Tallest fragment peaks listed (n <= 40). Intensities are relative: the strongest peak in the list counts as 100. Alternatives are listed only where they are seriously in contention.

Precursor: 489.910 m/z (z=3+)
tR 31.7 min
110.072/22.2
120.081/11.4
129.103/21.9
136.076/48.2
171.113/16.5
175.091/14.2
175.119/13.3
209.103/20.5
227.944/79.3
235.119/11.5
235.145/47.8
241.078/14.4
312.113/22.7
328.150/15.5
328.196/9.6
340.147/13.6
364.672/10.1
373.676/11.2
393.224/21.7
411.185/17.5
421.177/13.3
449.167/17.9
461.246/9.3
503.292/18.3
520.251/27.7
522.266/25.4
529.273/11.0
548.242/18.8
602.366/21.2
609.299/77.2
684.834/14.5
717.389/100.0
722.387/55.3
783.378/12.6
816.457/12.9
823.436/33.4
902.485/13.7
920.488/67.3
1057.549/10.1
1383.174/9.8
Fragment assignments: 175.119 -> y1; 393.224 -> y3; 522.266 -> y4; 609.299 -> y5; 722.387 -> y6; 823.436 -> y7; 920.488 -> y8; 1057.549 -> y9; 529.273 -> y9++; 684.834 -> y12++; 340.147 -> b3; 411.185 -> b4; 548.242 -> b5; 373.676 -> b7++; 902.485 -> y8-H2O; 364.672 -> b7-H2O++; 175.091 -> a2; 520.251 -> a5; 209.103 -> HA internal; 235.119 -> HP internal; 241.078 -> CH internal; 312.113 -> CHA internal; 110.072 -> imm. H; 120.081 -> imm. F
Best match: VCHAHPTLSEAFR (99%)
PTMs: none
Elemental formula: C64H98N20O18S
Calculated monoisotopic mass: 1466.7089 Da
Explained intensity: 55%
Observed mass: 1466.708 Da
Residues the ladder does not order: C2-H3, A11-F12

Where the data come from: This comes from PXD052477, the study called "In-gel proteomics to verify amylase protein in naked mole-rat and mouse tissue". Species listed for the study: Mus musculus and Heterocephalus glaber. Recorded for this sample: extract: in-gel tryptic digest. Enzymatic digestion was performed using trypsin. Fragmentation was carried out by HCD, with Orbitrap Exploris 480 as the instrument.